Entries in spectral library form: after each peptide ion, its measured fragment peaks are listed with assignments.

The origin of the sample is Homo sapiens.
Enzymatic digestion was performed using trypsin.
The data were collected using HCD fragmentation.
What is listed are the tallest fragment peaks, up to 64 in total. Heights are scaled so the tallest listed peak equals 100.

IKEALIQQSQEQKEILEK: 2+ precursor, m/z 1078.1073
129.103	50	y1-18
147.113	10	y1
240.134	18	?
242.186	22	b2
258.145	28	y2-18
276.156	29	y2
314.173	25	internal EAL
357.179	33	?
371.231	30	b3
389.241	100	y3
442.268	50	b4
470.263	38	?
502.325	39	y4
527.358	23	a5
555.351	95	b5
583.347	18	?
613.355	10	y5-18
631.367	24	y5
640.439	23	a6
668.436	97	b6
759.462	23	y6
796.495	38	b7
818.444	10	b14-18^2
818.934	9	b14-17^2
827.450	10	b14^2
827.946	24	?
857.974	10	?
883.980	30	b15^2
884.486	40	y15-17^2
887.517	24	y7
892.993	32	y15^2
924.554	32	b8
940.534	33	b16^2
941.038	53	b16^2 isotope
948.504	18	y16-18^2
957.517	28	y16^2
958.015	55	y16^2 isotope
1005.041	49	b17^2
1005.548	83	b17^2 isotope
1014.557	18	?
1016.574	10	y8
1022.060	17	?
1061.111	14	?
1069.100	56	prec-18^2
1144.613	10	y9
1212.630	11	?
1213.619	10	?
1231.653	54	y10
1268.697	23	b11
1341.688	19	y11-18
1342.695	27	y11-17
1359.712	55	y11
1396.754	24	b12
1469.771	9	y12-18
1470.737	32	y12-17
1471.749	32	y12-17 isotope
1487.783	84	y12
1600.848	47	y13
1601.850	54	y13 isotope
1653.872	21	b14
1713.932	11	y14
1766.977	21	b15
1767.982	37	b15 isotope
1880.055	9	b16
Estimated probability: 0.99

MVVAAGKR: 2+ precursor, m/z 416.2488
110.072	11	?
120.081	6	?
129.103	21	?
130.087	1	?
136.076	2	?
143.118	2	internal VA-28
147.113	2	?
158.101	19	?
171.113	2	internal VA
171.150	2	?
175.120	17	y1
185.166	4	?
187.109	1	?
203.104	3	?
203.122	69	a2
221.104	2	?
226.156	2	?
231.057	25	?
231.095	1	?
231.117	32	b2
233.113	1	?
244.167	9	?
249.100	6	?
251.659	2	y5^2
262.664	1	?
267.109	2	?
273.066	2	?
276.663	2	?
283.025	3	?
288.203	2	?
297.142	1	?
299.119	2	?
301.194	15	y6^2
311.118	2	?
314.005	4	?
317.130	11	?
323.208	2	?
329.092	14	?
329.131	15	?
330.185	7	b3
331.147	7	?
343.209	1	y3-17
344.978	5	?
350.728	4	y7^2
360.237	8	y3
385.258	16	?
396.737	2	?
399.018	2	?
399.717	4	?
414.247	2	y4-17
431.275	18	y4
455.261	6	?
464.758	1	?
470.263	4	?
485.285	2	y5-17
485.508	1	?
502.312	47	y5
508.194	1	?
550.297	1	?
584.357	4	y6-17
601.381	100	y6
695.413	2	?
700.451	14	y7
720.418	4	?
Estimated probability: 0.99

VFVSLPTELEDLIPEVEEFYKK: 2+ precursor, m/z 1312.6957
120.081	9	immonium F
219.150	16	a2
247.144	36	b2
282.181	20	internal VSL-18
300.192	8	internal VSL
316.169	24	?
346.213	11	b3
371.194	8	?
400.182	10	?
413.240	8	?
415.236	25	b4-18
429.251	44	?
433.245	14	b4
441.237	8	internal LPTE
442.231	7	?
447.261	12	internal FVSL
496.241	12	?
513.269	14	?
518.331	9	?
528.327	9	b5-18
557.316	10	?
569.334	9	?
585.348	12	y4
609.325	9	?
614.333	9	?
615.323	10	?
626.353	8	?
670.338	10	?
685.299	14	?
686.349	8	?
713.408	15	?
714.395	12	y5
757.393	8	?
783.423	10	?
798.390	17	?
799.414	7	?
812.416	8	?
813.449	8	?
826.441	10	?
828.431	21	?
842.454	8	?
843.434	14	y6
870.477	8	?
897.474	8	?
911.480	14	?
915.471	7	?
924.502	7	?
941.514	23	?
942.511	25	y7
1022.493	7	?
1040.035	17	y17^2
1054.599	8	?
1055.598	10	?
1067.578	8	?
1168.590	100	y9
1198.616	10	?
1281.678	15	y10
1294.682	8	?
1394.766	11	y11
1509.778	10	y12
1638.830	13	y13
1751.911	10	y14
2079.073	30	y17
2081.021	13	?
Estimated probability: 0.99